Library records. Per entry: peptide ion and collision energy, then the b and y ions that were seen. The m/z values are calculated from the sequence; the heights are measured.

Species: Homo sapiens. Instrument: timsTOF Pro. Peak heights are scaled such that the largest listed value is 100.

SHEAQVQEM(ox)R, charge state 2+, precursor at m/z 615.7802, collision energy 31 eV
225.098 (62) <b2>
322.154 (90) <y2>
425.178 (100) <b4>
451.197 (77) <y3>
553.237 (50) <b5>
579.255 (100) <y4>
652.305 (67) <b6>
678.324 (30) <y5>
780.363 (71) <b7>
877.420 (78) <y7>
1006.462 (71) <y8>

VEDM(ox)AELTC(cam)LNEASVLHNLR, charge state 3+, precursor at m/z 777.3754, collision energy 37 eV
270.156 (39) <y4 2+>
288.203 (31) <y2>
344.145 (53) <b3>
376.232 (11) <y6 2+>
402.246 (17) <y3>
455.267 (26) <y8 2+>
491.181 (40) <b4>
519.788 (35) <y9 2+>
539.305 (90) <y4>
562.218 (44) <b5>
576.810 (40) <y10 2+>
633.352 (16) <y11 2+>
652.389 (70) <y5>
691.260 (39) <b6>
713.367 (24) <y12 2+>
751.457 (29) <y6>
763.891 (67) <y13 2+>
804.344 (12) <b7>
820.433 (43) <y14 2+>
838.489 (86) <y7>
884.954 (33) <y15 2+>
905.392 (23) <b8>
909.526 (46) <y8>
920.473 (100) <y16 2+>
993.990 (22) <y17 2+>
1038.569 (52) <y9>
1051.504 (63) <y18 2+>
1065.423 (20) <b9>
1116.025 (28) <y19 2+>
1152.612 (23) <y10>
1178.507 (5) <b10>
1265.696 (13) <y11>
1292.550 (10) <b11>
1421.592 (22) <b12>
1425.727 (6) <y12>
1526.774 (11) <y13>

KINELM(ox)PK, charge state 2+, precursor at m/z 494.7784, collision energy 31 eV
244.166 (69) <y2>
485.272 (98) <b4>
504.285 (64) <y4>
598.356 (68) <b5>
633.328 (80) <y5>
745.391 (100) <b6>
747.371 (62) <y6>
842.444 (26) <b7>
860.455 (78) <y7>

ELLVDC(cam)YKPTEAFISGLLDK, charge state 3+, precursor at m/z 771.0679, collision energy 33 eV
488.308 (73) <y4>
545.329 (44) <y5>
570.313 (53) <b5>
632.361 (48) <y6>
645.851 (42) <y12 2+>
710.345 (38) <b12 2+>
745.445 (62) <y7>
791.430 (36) <y14 2+>
883.937 (42) <b15 2+>
892.514 (23) <y8>
893.407 (46) <b7>
928.959 (100) <y16 2+>
963.551 (22) <y9>
978.493 (55) <y17 2+>
1035.035 (37) <y18 2+>
1092.594 (36) <y10>
1290.694 (37) <y12>

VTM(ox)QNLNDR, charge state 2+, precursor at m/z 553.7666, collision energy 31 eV
290.146 (90) <y2>
404.189 (63) <y3>
517.273 (67) <y4>
631.316 (59) <y5>
759.374 (100) <y6>
906.410 (53) <y7>
1007.457 (19) <y8>